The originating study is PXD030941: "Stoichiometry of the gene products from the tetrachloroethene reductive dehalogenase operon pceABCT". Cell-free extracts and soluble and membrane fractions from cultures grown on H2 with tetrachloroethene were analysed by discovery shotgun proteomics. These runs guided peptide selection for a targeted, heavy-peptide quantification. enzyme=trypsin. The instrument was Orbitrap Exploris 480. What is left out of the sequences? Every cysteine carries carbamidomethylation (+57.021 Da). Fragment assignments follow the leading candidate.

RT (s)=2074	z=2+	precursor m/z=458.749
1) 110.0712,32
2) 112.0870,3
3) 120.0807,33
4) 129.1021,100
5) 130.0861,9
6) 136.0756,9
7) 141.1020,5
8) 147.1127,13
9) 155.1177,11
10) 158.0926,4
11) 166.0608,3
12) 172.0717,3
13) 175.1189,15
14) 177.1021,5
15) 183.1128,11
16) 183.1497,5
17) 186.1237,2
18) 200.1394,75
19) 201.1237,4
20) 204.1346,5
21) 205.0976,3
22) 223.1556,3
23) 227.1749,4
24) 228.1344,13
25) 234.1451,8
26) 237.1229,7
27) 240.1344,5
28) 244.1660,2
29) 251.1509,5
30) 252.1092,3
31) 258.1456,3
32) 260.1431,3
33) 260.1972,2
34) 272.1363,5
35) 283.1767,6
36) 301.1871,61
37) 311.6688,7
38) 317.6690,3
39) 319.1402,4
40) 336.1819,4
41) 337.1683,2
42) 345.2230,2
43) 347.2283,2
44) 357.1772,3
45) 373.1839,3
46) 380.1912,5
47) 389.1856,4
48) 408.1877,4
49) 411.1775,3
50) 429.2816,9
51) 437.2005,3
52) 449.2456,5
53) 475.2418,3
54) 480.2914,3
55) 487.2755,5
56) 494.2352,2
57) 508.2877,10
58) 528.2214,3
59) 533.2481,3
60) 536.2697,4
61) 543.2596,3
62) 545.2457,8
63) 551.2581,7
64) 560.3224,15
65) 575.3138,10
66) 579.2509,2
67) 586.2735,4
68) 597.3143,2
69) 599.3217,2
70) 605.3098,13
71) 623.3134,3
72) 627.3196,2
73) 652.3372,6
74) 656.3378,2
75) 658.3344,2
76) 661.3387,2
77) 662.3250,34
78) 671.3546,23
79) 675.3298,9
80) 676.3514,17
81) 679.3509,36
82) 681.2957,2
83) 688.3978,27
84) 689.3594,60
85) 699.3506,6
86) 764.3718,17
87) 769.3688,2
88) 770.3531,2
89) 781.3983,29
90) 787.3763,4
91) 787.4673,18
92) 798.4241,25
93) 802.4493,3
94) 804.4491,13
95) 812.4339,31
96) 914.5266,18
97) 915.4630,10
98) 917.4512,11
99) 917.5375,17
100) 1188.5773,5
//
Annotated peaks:
129.1021	y1-H2O
130.0861	y1-NH3
147.1127	y1
186.1237	y2-H2O
200.1394	a2
204.1346	y2
228.1344	b2
283.1767	y3-H2O
301.1871	y3
336.1819	y6-H2O++
357.1772	b3
389.1856	int. EMK
429.2816	y4
560.3224	y5
671.3546	y6-H2O
689.3594	y6
802.4493	y7
Sequences that fit:
1) NIEMKPGK: 99%
Modifications: none | Molecular formula: C39H69N11O12S | Calculated monoisotopic mass: 915.4848 Da | Explained intensity: 38% | Neutral mass: 915.483 Da | Specificity: one end was not made by the enzyme | Stretches of unproven order: none